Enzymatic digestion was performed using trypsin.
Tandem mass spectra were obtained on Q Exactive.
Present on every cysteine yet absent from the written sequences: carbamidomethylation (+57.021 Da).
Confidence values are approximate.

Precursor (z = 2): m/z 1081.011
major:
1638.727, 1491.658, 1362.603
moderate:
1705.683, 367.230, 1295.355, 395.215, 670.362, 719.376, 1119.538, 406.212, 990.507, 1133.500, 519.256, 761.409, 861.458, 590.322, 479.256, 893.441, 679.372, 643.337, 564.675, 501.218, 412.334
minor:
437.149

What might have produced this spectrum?
(-17.03)-QALVQFENEEEAAEALVCK
Certainty: secure

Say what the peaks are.
406.212 [y3]; 590.322 [y5]; 719.376 [y6]; 861.458 [y8]; 990.507 [y9]; 1119.538 [y10]; 1362.603 [y12]; 1491.658 [y13]; 1638.727 [y14]; 670.362 [b6]